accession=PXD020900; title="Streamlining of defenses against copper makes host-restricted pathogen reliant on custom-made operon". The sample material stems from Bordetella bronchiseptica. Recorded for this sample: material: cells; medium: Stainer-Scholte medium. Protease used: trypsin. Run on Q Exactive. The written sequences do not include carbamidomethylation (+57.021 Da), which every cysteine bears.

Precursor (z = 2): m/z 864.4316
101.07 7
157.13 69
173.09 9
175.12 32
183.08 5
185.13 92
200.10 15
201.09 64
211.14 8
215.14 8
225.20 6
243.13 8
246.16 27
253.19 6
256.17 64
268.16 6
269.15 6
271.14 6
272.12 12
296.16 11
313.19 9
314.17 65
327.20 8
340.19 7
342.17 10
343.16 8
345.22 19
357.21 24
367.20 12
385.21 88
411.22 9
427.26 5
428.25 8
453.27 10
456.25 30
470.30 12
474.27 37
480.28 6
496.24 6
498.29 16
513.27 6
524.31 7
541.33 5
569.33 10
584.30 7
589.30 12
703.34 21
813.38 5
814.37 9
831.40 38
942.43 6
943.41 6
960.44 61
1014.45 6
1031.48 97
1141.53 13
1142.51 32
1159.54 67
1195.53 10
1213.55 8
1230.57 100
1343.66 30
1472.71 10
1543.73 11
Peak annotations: 175.12: y1 +R; 246.16: y2 +A; 345.22: y3 +V; 474.27: y4 +E; 589.30: y5 +D; 703.34: y6 +N; 831.40: y7 +Q; 960.44: y8 +E; 1031.48: y9 +A; 1159.54: y10 +Q; 1230.57: y11 +A; 1343.66: y12 +L; 1472.71: y13 +E; 1543.73: y14 +A; 185.13: b2 +AI; 256.17: b3 +A; 385.21: b4 +E; 498.29: b5 +L; 569.33: b6 +A; 813.38: y7-H2O; 814.37: y7-NH3; 942.43: y8-H2O; 943.41: y8-NH3; 1014.45: y9-NH3; 1141.53: y10-H2O; 1142.51: y10-NH3; 1213.55: y11-NH3; 367.20: b4-H2O; 480.28: b5-H2O; 157.13: a2; 357.21: a4; 470.30: a5; 541.33: a6; 173.09: internal-AE-CO; 183.08: internal-AE-H2O; 200.10: internal-AQ; 201.09: internal-AE; 215.14: internal-EL-CO; 243.13: internal-EL; 271.14: internal-AQA; 296.16: internal-IAE-H2O; 313.19: internal-LAQ; 314.17: internal-IAE; 427.26: internal-IAEL; 101.07: imm Q
Candidates: {"AIAELAQAEQNDEVAR": 0.99}
Modified residues: none | Bond coverage: 14 of 15 | Species: Bordetella bronchiseptica